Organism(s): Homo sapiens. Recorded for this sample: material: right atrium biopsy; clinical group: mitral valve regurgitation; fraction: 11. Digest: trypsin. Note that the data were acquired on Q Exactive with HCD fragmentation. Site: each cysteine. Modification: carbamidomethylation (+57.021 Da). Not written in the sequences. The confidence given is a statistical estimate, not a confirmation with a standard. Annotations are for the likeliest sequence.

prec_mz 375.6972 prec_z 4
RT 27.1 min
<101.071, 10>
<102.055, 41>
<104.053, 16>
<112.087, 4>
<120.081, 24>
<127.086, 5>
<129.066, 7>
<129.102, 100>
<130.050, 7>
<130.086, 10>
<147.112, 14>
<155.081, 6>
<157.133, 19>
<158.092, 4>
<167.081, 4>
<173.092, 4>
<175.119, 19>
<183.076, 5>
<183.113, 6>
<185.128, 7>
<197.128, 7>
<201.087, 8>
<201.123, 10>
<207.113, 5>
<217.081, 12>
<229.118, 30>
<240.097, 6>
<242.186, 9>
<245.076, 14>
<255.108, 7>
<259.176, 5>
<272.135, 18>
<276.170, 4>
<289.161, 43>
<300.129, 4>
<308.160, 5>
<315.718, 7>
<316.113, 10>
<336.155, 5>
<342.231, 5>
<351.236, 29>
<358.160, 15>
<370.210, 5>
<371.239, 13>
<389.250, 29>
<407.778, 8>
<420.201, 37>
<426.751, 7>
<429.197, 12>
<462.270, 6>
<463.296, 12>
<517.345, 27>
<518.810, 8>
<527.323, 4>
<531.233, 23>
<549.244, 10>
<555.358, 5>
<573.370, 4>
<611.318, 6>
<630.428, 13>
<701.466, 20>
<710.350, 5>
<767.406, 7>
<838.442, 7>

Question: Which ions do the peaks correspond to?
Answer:
102.055  Imm-E
104.053  Imm-M
112.087  Imm-R-NH3
120.081  Imm-F
158.092  y1-NH3
175.119  y1
242.186  b2
259.176  b4 2+
272.135  y2-NH3
289.161  y2
371.239  b3-H2O
389.250  b3
420.201  y3
517.345  b4
531.233  y4-H2O
549.244  y4

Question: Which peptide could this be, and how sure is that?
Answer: IKFKESFAEMNR
Chance of being right: 98%
Looks chimeric with: LDEAEQLALKGGKK [z=4] - y1 147.112, b2 229.118, b3 358.160, b4 429.197, y6 630.428, y7 701.466